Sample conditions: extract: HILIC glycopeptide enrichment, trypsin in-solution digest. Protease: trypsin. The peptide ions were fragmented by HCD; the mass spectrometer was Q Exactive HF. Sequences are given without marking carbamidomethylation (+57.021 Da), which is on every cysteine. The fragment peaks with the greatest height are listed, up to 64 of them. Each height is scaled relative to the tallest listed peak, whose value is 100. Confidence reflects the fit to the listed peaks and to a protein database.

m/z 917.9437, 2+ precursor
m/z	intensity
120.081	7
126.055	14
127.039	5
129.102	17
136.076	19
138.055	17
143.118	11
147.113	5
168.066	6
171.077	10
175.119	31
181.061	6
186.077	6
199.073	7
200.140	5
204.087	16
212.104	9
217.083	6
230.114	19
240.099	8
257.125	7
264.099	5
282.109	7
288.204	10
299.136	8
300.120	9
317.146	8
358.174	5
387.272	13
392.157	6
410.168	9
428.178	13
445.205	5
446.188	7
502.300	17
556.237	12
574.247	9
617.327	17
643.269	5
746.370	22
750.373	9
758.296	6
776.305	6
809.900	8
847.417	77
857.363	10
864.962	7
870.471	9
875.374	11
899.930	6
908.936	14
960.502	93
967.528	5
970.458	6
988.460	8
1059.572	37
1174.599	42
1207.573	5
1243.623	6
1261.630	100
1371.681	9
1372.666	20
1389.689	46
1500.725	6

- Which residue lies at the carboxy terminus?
  R (arginine).

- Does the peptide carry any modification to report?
  None to report.

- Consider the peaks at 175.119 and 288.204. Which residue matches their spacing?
  The step is 113.085; leucine or isoleucine (L/I) has residue mass 113.084 and matches it.

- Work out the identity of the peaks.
  175.12: y1
288.20: y2
387.27: y3
502.30: y4
617.33: y5
746.37: y6
847.42: y7
960.50: y8
1059.57: y9
1174.60: y10
1261.63: y11
1389.69: y12
809.90: y14^2
217.08: b2
446.19: b4
574.25: b5
776.31: b7
875.37: b8
988.46: b9
1243.62: y11-H2O
1371.68: y12-H2O
1372.67: y12-NH3
1500.73: y13-NH3
750.37: y13-H2O^2
199.07: b2-H2O
300.12: b3-H2O
428.18: b4-H2O
556.24: b5-H2O
643.27: b6-H2O
758.30: b7-H2O
857.36: b8-H2O
970.46: b9-H2O
908.94: p-H2O^2
212.10: int TQ-H2O
230.11: int TQ
257.13: int QQ
299.14: int STQ-H2O
317.15: int STQ
358.17: int TQQ
445.21: int STQQ

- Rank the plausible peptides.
  ESTQQSDVLTEDDVIR (99%)

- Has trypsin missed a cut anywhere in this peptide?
  Zero missed sites.